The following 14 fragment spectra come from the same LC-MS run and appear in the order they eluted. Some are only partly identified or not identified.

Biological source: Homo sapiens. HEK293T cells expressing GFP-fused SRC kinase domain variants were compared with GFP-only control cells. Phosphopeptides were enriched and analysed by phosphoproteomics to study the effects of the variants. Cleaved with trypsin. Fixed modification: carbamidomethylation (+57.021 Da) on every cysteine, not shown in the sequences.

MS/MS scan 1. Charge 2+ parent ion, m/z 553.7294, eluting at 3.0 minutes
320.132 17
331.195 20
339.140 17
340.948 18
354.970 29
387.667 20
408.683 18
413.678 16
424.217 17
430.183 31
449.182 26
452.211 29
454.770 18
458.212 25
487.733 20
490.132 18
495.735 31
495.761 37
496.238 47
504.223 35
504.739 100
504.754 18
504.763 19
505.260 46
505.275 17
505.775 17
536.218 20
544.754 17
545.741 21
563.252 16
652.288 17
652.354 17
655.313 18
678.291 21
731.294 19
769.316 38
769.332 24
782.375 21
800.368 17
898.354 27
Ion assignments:
320.132	b3-H2O
331.195	y3
504.223	b5-H3PO4
504.739	p-H3PO4(2+)
505.260	y5
678.291	b7-H3PO4
769.316	y7
800.368	y8-H3PO4
898.354	y8
Leading candidate: HAEPS(+79.97)SSPSK
Probability: 40%
Could also be: HAEPSSS(+79.97)PSK (35%); HAEPSS(+79.97)SPSK (10%)
The peaks do not settle the modification site.
Protein: USP6 N-terminal-like protein (USP6NL, Q92738)
Precursor neutral mass: 1105.444 Da

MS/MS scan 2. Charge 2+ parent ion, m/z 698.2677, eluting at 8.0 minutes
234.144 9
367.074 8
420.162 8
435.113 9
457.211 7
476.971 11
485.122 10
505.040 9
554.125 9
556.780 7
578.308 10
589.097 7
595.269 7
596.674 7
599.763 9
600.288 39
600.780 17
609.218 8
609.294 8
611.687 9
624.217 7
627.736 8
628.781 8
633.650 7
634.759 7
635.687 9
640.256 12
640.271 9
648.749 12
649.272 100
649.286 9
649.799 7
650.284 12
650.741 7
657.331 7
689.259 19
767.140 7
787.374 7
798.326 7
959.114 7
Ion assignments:
234.144	y2
457.211	b5-H3PO4
624.217	b6-H3PO4
649.272	p-H3PO4(2+)
689.259	p-H2O(2+)
Leading candidate: S(+79.97)RSGSS(+79.97)PEVDSK
Probability: 40%
Could also be: SRSGS(+79.97)S(+79.97)PEVDSK (25%); SRS(+79.97)GSS(+79.97)PEVDSK (15%)
The peaks do not settle the modification site.
Precursor neutral mass: 1394.521 Da

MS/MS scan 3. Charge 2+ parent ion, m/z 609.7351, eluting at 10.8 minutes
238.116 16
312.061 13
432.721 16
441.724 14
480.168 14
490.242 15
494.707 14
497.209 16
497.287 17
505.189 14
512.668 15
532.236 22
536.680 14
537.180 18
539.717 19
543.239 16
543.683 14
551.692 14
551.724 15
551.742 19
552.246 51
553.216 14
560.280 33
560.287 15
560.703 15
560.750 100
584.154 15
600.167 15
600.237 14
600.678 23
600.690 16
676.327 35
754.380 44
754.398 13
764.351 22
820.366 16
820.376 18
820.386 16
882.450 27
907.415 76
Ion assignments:
312.061	b3
560.750	p-H3PO4(2+)
676.327	y6
820.376	y8
907.415	y9
Leading candidate: S(+79.97)SGSGSSVADER
Probability: 70%
Could also be: SS(+79.97)GSGSSVADER (15%)
The peaks do not settle the modification site.
Protein: GRB2-associated-binding protein 1 (GAB1, Q13480)
Precursor neutral mass: 1217.456 Da

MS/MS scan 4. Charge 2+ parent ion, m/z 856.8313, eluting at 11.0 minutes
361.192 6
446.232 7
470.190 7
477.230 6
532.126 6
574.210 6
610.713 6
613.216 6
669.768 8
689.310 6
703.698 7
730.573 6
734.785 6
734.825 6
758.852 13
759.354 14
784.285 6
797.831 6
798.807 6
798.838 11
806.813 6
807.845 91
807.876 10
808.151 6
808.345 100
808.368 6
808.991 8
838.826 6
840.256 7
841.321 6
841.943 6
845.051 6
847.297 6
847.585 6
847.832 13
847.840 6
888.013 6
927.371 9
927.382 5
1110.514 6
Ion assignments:
446.232	y4
574.210	b4
613.216	y5
734.785	b13-H3PO4(2+)
807.845	p-H3PO4(2+)
808.345	p-H3PO4(2+)+i
847.832	p-H2O(2+)
927.382	y8
Leading candidate: RSY(+79.97)SPDGKES(+79.97)PSDK
Probability: 30%
Could also be: RSYS(+79.97)PDGKES(+79.97)PSDK (30%); RS(+79.97)YSPDGKES(+79.97)PSDK (15%); RSYS(+79.97)PDGKESPS(+79.97)DK (5%)
The peaks do not settle the modification site.
Precursor neutral mass: 1711.648 Da

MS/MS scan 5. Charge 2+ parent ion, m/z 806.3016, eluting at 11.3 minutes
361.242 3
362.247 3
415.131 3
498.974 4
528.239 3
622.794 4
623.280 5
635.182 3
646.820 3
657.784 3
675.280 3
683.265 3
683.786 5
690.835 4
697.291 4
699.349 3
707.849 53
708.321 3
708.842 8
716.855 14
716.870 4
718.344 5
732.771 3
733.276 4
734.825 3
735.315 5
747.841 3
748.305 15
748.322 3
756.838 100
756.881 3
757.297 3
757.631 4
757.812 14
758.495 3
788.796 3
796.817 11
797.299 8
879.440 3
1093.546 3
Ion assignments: none
Leading candidate: unassigned
Precursor neutral mass: 1610.589 Da

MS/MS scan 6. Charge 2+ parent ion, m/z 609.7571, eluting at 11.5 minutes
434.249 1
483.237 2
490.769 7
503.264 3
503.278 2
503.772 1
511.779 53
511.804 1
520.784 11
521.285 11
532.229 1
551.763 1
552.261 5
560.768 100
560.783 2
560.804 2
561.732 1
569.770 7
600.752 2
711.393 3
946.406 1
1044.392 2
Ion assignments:
560.768	p-H3PO4(2+)
600.752	p-H2O(2+)
1044.392	b9
Leading candidate: ASGDLY(+79.97)EVER
Probability: 40%
Could also be: AS(+79.97)GDLYEVER (20%)
The peaks do not settle the modification site.
Precursor neutral mass: 1217.500 Da

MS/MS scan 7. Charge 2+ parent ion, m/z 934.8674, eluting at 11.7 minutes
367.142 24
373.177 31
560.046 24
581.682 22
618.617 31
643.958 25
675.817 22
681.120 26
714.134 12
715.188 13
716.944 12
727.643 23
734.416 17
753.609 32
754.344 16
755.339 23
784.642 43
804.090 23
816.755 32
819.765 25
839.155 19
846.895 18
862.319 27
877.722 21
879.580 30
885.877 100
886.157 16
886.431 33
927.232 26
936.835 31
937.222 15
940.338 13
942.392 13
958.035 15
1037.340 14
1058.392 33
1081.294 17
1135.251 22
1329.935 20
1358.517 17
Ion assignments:
862.319	y15-NH3(2+)
885.877	p-H3PO4(2+)
940.338	b9
1037.340	b10-H2O
1358.517	y11
Leading candidate: KASGS(+79.97)ENEGDY(+79.97)NPGRK
Probability: 35%
Could also be: KAS(+79.97)GSENEGDY(+79.97)NPGRK (25%)
The peaks do not settle the modification site.
Precursor neutral mass: 1867.720 Da

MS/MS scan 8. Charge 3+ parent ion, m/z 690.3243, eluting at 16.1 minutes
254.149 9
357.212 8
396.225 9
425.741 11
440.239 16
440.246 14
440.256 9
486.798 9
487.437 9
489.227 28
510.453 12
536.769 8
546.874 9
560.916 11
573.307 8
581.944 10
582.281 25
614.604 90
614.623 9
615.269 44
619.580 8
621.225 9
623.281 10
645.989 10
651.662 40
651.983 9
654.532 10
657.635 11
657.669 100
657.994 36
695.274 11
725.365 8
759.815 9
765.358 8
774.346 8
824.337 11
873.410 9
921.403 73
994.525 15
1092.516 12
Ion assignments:
254.149	PVG internal
357.212	y6(2+)
396.225	PVGAA internal
440.246	y8-H3PO4(2+)
489.227	y8(2+)
614.604	y18(3+)
615.269	PS(+79.97)PRP internal
657.669	p-H3PO4(3+)
695.274	y12(2+)
774.346	y16-H3PO4(2+)
921.403	y18(2+)
994.525	b12-H3PO4
1092.516	b12
Leading candidate: VKPVGAAGGSST(+79.97)PS(+79.97)PRPSTR
Probability: 35%
Could also be: VKPVGAAGGS(+79.97)STPS(+79.97)PRPSTR (20%); VKPVGAAGGSS(+79.97)TPS(+79.97)PRPSTR (20%); VKPVGAAGGSST(+79.97)PSPRPS(+79.97)TR (5%)
The peaks do not settle the modification site.
Precursor neutral mass: 2067.951 Da

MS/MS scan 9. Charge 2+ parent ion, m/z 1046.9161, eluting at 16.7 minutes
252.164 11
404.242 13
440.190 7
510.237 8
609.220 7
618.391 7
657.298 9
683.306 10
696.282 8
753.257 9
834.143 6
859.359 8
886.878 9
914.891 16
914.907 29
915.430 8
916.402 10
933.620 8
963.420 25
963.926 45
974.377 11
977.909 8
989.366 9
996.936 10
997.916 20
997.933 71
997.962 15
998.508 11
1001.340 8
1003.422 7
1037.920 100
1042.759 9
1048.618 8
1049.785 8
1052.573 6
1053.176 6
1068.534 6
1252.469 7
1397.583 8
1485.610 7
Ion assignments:
609.220	b6
683.306	y7
859.359	b20-H3PO4(2+)
914.891	y20(2+)
963.420	y21(2+)
963.926	y21(2+)+i
997.933	p-H3PO4(2+)
1037.920	p-H2O(2+)
1252.469	b13
1397.583	y15
Leading candidate: S(+79.97)PISSGSGGSHMSGTSSSSGMK
Probability: 90%
Modifications: phosphorylation on S1
Formula: C77H130N25O37PS2
Backbone bonds with an ion: 6 of 21
Protein: Mediator of RNA polymerase II transcription subunit 1 (MED1, Q15648)
Precursor neutral mass: 2091.818 Da

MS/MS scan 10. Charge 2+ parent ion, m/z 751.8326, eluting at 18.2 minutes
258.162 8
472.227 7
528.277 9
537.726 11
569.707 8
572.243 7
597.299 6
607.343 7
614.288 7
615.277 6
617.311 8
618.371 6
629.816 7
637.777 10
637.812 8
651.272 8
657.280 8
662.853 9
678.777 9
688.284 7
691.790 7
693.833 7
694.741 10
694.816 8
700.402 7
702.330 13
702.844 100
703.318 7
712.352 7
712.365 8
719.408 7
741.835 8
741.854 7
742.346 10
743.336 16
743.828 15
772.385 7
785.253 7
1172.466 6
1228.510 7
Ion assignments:
537.726	b10-H3PO4(2+)
572.243	b5-H3PO4
678.777	b12(2+)
700.402	y7-H2O
702.844	p-H3PO4(2+)
785.253	b6
1228.510	y11-NH3
Leading candidate: KENS(+79.97)MDTASQAIK
Probability: 60%
Could also be: KENSMDTAS(+79.97)QAIK (20%); KENSMDT(+79.97)ASQAIK (10%)
The peaks do not settle the modification site.
Protein: Suppressor of IKBKE 1 (SIKE1, Q9BRV8)
Precursor neutral mass: 1501.651 Da

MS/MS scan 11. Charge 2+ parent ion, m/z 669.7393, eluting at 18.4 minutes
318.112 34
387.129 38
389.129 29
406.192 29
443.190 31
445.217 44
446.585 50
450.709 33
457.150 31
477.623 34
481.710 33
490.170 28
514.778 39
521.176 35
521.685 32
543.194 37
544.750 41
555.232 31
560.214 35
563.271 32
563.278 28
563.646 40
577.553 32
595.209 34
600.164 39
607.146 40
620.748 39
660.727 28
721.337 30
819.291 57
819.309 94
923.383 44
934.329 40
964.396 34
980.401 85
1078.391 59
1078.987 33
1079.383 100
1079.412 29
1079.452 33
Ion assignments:
318.112	b3
387.129	b4-H2O
389.129	EGSD internal
445.217	y5-H3PO4
543.194	y5
555.232	y11-H3PO4(2+)
595.209	y11-H2O(2+)
620.748	p-H3PO4(2+)
660.727	p-H2O(2+)
721.337	y7-H3PO4
819.309	y7
923.383	y9-H3PO4
934.329	y8
980.401	y10-H3PO4
1078.391	y10
Leading candidate: MEGSDFES(+79.97)SGGR
Probability: 50%
Could also be: MEGSDFESS(+79.97)GGR (50%)
The peaks do not settle the modification site.
Protein: Inhibitor of growth protein 5 (ING5, Q8WYH8)
Precursor neutral mass: 1337.464 Da

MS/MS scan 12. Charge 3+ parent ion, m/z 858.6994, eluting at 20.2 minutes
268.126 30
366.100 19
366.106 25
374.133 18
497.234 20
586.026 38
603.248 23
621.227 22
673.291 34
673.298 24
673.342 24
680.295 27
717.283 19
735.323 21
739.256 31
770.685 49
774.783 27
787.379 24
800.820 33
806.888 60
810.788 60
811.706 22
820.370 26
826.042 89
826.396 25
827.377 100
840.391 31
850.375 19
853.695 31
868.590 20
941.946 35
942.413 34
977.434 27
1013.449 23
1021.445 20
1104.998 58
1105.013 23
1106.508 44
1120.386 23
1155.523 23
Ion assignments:
268.126	b3-H3PO4
366.106	b3
621.227	b6
770.685	y23(3+)
820.370	y7
826.042	p-H3PO4(3+)
977.434	y19(2+)
1013.449	b12-H3PO4
1104.998	y22(2+)
1155.523	y23(2+)
Leading candidate: S(+79.97)PTPSAASSSASNSELEAGSEEDRK
Probability: 55%
Precursor neutral mass: 2573.076 Da

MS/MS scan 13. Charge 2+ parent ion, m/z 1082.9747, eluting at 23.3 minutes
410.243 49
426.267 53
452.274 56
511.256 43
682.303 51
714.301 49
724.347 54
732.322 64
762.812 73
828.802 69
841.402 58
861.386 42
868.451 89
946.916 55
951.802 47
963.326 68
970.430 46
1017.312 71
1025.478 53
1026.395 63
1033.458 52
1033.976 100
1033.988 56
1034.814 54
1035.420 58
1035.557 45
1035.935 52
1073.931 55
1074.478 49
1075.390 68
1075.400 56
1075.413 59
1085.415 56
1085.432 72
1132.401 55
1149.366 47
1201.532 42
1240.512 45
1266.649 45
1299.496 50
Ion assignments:
426.267	b5
714.301	y6-H2O
732.322	y6
1033.988	p-H3PO4(2+)
1035.557	b11
1074.478	p-NH3(2+)
1266.649	b14
Leading candidate: LIAGAESPQPASGSS(+79.97)PSEEDR
Probability: 40%
Could also be: LIAGAESPQPASGS(+79.97)SPSEEDR (10%)
The peaks do not settle the modification site.
Precursor neutral mass: 2163.935 Da

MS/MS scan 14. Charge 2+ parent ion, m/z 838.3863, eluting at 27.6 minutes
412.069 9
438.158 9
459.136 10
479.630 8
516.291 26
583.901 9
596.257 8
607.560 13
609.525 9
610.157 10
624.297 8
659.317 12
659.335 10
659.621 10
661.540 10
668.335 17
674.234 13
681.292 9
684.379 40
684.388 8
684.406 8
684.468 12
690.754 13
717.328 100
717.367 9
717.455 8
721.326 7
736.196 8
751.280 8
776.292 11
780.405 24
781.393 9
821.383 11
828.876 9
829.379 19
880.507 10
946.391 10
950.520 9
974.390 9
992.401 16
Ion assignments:
516.291	y4
668.335	y13-H3PO4(2+)
684.379	y6
717.328	y13(2+)
829.379	p-H2O(2+)
880.507	y8
974.390	b9-H2O
992.401	b9
Leading candidate: ELPDSSS(+79.97)PVPANNIR
Probability: 60%
Could also be: ELPDSS(+79.97)SPVPANNIR (20%); ELPDS(+79.97)SSPVPANNIR (10%)
The peaks do not settle the modification site.
Protein: Poly(A) polymerase gamma (PAPOLG, Q9BWT3)
Precursor neutral mass: 1674.758 Da